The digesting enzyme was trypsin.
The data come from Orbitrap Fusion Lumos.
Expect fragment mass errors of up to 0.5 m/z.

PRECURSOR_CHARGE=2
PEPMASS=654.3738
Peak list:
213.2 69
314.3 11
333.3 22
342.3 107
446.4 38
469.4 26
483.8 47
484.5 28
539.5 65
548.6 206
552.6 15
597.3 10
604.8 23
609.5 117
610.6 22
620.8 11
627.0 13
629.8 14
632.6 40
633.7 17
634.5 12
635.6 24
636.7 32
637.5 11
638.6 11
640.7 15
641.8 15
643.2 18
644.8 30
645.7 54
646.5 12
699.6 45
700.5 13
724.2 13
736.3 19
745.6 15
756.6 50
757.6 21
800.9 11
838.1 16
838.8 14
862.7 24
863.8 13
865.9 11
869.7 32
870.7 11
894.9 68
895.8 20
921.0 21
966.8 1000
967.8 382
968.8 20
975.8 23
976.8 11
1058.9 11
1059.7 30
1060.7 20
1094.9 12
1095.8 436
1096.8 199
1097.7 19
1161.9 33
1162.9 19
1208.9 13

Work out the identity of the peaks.
b2 = 213.2 | y2 = 333.3 | b3 = 342.3 | y3 = 446.4 | y8-H2O++ = 539.5 | y8++ = 548.6 | y4 = 609.5 | y4 iso1 = 610.6 | p-H2O++ = 645.7 | b6 = 699.6 | b6 iso1 = 700.5 | y5 = 756.6 | y5 iso1 = 757.6 | b7 = 862.7 | b7 iso1 = 863.8 | y6 = 869.7 | y6 iso1 = 870.7 | y7 = 966.8 | y7 iso1 = 967.8 | b8 = 975.8 | b8 iso1 = 976.8 | y8 = 1095.8 | y8 iso1 = 1096.8 | b9 = 1161.9 | b9 iso1 = 1162.9

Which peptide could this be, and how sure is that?
VLEPLFYLWK
Estimated confidence: near certain